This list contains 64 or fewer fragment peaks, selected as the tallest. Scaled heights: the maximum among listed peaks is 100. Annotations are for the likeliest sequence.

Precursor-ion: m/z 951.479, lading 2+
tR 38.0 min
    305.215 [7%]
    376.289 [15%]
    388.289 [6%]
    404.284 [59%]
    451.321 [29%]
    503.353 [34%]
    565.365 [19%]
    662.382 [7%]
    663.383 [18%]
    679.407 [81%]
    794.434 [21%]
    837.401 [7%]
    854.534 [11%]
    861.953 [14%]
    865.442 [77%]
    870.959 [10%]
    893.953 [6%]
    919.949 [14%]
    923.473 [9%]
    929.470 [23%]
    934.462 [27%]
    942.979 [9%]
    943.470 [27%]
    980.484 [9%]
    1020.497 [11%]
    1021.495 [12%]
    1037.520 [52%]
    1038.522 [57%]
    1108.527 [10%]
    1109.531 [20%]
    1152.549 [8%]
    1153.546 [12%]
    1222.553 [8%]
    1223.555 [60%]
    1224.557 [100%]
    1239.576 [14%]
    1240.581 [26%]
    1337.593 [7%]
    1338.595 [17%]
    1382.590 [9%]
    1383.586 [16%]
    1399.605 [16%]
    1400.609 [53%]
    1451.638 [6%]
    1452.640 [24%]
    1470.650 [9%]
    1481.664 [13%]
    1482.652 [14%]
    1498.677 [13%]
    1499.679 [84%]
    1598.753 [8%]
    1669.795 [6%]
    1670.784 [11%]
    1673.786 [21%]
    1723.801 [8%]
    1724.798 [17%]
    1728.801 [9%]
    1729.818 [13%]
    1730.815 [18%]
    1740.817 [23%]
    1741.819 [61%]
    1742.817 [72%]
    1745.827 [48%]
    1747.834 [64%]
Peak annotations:
y1 +K(tmtpro): 451.321
y2 +N: 565.365
y3 +N: 679.407
y4 +D: 794.434
y5 +E: 923.473
y6 +N: 1037.520
y7 +D: 1152.549
y8 +S: 1239.576
y9 +C(cam): 1399.605
y10 +V: 1498.677
b1 +(tmtpro)-V: 404.284
b2 +V: 503.353
b3 +C(cam): 663.383
b5 +SD: 865.442
b7 +NE: 1108.527
b8 +D: 1223.555
b9 +N: 1337.593
b10 +N: 1451.638
y3-NH3: 662.382
y6-NH3: 1020.497
y8-NH3: 1222.553
y9-NH3: 1382.590
y10-NH3: 1481.664
a1: 376.289
cleaved tag: 305.215
y6-NH3 13C: 1021.495
y6 13C: 1038.522
Proposed peptide: (tmtpro)-VVC(cam)SDNEDNNK(tmtpro) [confident, 99%]
Molecular formula: C65[13C]14H130N18[15N]4O29S | Calculated monoisotopic mass: 1900.9446 Da | Matched intensity: 42% | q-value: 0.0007 | Protein's organism: Plasmodium falciparum | Observed mass: 1900.943 Da

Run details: Origin (species): Plasmodium falciparum 3D7. Conditions of this sample: strain: 3D7; material: schizonts; treatment: compound 2 for 2 h then washout for 15 min; extract: phosphopeptides (SMOAC TiO2 and Fe-NTA), high pH reversed-phase fraction; tmt mix: PKG-GFP control, pkg T695A and pkg T695E lines (rapamycin treated), 3 biological x 2 technical replicates; fraction: 4. Cleavage enzyme: trypsin. Setup: Orbitrap Eclipse, CID.